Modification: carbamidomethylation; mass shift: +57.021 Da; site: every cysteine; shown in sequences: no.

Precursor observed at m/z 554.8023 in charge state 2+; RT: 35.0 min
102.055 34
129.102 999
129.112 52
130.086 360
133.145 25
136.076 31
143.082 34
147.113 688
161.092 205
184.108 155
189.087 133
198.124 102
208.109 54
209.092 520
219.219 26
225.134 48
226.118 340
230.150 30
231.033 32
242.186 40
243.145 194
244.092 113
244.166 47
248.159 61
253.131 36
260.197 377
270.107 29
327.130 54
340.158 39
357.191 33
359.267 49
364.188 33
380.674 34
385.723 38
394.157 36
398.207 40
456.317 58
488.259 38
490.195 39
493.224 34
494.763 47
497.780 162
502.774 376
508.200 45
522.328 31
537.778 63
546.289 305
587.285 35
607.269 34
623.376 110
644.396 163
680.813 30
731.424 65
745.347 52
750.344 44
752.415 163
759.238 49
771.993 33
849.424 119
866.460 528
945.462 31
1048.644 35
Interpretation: NKNETYVLK (almost certain)
Modifications: none; Theoretical neutral mass: 1107.5924 Da; Mass error: -2.1 ppm; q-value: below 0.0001; From protein: Telomere-associated protein RIF1 (Rif1, Q6PR54); Protein positions: 243-251; Order not fixed by the main ion series: none
Fragment ions: 147.113 y1, 260.197 y2, 359.267 y3, 522.328 y4, 623.376 y5, 752.415 y6, 866.460 y7, 497.780 y8++, 243.145 b2, 357.191 b3, 587.285 b5, 750.344 b6, 849.424 b7, 129.102 y1-H2O, 130.086 y1-NH3, 242.186 y2-H2O, 225.134 b2-H2O, 226.118 b2-NH3, 340.158 b3-NH3, 945.462 b8-NH3, 546.289 p-NH3++, 244.092 int(NE), 364.188 int(TYV), 102.055 E immonium, 136.076 Y immonium

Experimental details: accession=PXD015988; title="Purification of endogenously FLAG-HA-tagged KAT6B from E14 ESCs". Sample species: Mus musculus. For digestion, trypsin was used. The peptide ions were fragmented by HCD; the mass spectrometer was Orbitrap Fusion Lumos.